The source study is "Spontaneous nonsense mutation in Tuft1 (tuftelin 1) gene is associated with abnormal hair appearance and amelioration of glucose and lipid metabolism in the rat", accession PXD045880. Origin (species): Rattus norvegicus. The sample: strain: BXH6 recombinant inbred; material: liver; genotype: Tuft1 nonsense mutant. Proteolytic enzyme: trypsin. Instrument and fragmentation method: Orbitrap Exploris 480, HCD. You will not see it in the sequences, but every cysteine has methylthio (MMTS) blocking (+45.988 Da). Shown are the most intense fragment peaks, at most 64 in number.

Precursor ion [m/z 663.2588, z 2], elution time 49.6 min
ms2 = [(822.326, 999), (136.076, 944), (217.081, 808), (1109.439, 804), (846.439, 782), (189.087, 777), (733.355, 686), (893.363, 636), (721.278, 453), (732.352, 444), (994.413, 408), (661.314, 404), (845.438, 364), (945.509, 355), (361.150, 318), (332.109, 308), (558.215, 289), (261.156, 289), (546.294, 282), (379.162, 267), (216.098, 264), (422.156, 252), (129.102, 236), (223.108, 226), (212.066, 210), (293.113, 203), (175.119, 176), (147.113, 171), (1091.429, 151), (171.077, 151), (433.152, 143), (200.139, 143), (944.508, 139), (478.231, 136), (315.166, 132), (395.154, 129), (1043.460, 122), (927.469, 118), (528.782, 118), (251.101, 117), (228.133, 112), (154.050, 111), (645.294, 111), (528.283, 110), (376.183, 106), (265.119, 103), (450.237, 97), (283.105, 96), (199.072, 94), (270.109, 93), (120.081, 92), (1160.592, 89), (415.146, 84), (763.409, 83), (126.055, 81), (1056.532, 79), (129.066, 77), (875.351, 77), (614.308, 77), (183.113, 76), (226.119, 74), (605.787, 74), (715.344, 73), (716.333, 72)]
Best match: SEDTATYYCAR - almost certain
PTMs: only the fixed ones
Calculated mass: 1324.5064 Da
Cleavages seen: 8 of 10
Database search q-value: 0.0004
Neutral mass: 1324.503 Da
Residues the ladder does not order: S1-E2, C9-A10
Annotated peaks: [(136.076, "immonium Y"), (175.119, "y1"), (189.087, "a2"), (199.072, "b2-H2O"), (217.081, "b2"), (265.119, "int. TY"), (332.109, "b3"), (395.154, "y3"), (415.146, "b4-H2O"), (433.152, "b4"), (558.215, "y4"), (721.278, "y5"), (822.326, "y6"), (875.351, "y7-H2O"), (893.363, "y7"), (994.413, "y8"), (1091.429, "y9-H2O"), (1109.439, "y9")]